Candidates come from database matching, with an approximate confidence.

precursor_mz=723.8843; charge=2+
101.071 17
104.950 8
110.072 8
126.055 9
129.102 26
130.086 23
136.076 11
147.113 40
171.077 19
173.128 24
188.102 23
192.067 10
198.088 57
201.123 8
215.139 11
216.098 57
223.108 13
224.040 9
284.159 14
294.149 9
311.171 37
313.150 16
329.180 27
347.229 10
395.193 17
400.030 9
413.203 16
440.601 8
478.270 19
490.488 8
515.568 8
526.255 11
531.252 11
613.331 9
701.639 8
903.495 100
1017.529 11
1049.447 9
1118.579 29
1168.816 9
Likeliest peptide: QSITNPNTIMSIK
Match probability: 99%
Elemental formula: C61H107N17O21S; Precursor mass error: -0.5 ppm; Matched intensity: 73%; Bond coverage: 7 of 12; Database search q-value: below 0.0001; Source protein: Chaperone protein DnaK (dnaK, P17820); Location: 56-68; Species: Bacillus subtilis; Observed mass: 1445.754 Da; Order taken from the database: Q1-S2, P6-I9, S11-I12
Fragment annotation:
147.113 → y1
347.229 → y3
478.270 → y4
903.495 → y8
1017.529 → y9
1118.579 → y10
216.098 → b2
329.180 → b3
129.102 → y1-H2O
130.086 → y1-NH3
198.088 → b2-H2O
311.171 → b3-H2O
413.203 → b4-NH3
526.255 → b5-H2O
101.071 → a1
188.102 → a2
173.128 → internal SI-CO
201.123 → internal SI
215.139 → internal IT
313.150 → internal TNP

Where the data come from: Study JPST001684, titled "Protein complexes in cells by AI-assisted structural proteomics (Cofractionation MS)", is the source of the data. Biological source: Bacillus subtilis subsp. subtilis str. 168. Experimental condition: strain: 168. The digestion used trypsin. The mass spectrometer used for acquisition was Q Exactive.